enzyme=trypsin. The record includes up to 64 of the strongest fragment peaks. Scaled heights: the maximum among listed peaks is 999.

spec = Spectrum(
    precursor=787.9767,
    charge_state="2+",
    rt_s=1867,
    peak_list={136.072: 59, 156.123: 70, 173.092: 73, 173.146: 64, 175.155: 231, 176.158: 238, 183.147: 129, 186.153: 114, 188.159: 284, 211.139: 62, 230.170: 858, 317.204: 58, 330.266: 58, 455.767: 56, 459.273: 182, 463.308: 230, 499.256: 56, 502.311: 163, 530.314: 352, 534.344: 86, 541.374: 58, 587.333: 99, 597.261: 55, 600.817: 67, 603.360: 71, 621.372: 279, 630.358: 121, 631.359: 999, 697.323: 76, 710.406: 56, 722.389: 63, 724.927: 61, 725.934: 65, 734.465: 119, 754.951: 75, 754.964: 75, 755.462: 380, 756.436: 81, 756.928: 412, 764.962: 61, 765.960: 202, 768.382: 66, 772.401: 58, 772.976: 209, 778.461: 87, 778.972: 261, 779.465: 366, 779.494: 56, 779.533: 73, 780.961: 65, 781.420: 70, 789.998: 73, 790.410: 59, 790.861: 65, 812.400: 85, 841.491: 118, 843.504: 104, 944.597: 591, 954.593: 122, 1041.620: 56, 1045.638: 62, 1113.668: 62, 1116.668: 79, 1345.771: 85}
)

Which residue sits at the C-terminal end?
Lysine (K)

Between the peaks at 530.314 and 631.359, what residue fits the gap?
The spacing comes out at 101.045. That corresponds to threonine (T), residue mass 101.048.

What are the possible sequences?
[TMT6plex]-TQATPLLSASK[TMT6plex]
ID confidence: 99%

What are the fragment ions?
y2+ +SK[TMT6plex]: 463.308
y3+ +A: 534.344
y4+ +S: 621.372
y5+ +L: 734.465
y7+ +PL: 944.597
y8+ +T: 1045.638
y9+ +A: 1116.668
b2+ +[TMT6plex]-TQ: 459.273
b3+ +A: 530.314
b4+ +T: 631.359
b6+ +PL: 841.491
b7+ +L: 954.593
b8+ +S: 1041.620
y4-H2O+: 603.360
b5-H2O+: 710.406
a3+: 502.311
precursor-H2O++: 778.972
precursor-NH3++: 779.465
internal-AT: 173.092
cleaved tag: 230.170

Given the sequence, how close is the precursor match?
Referenced to the computed m/z of 787.9795, the error is -3.6 ppm.

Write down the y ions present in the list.
y2, y3, y4, y5, y7, y8 and y9.

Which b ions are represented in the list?
b2, b3, b4, b6, b7 and b8.

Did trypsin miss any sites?
No missed cleavages.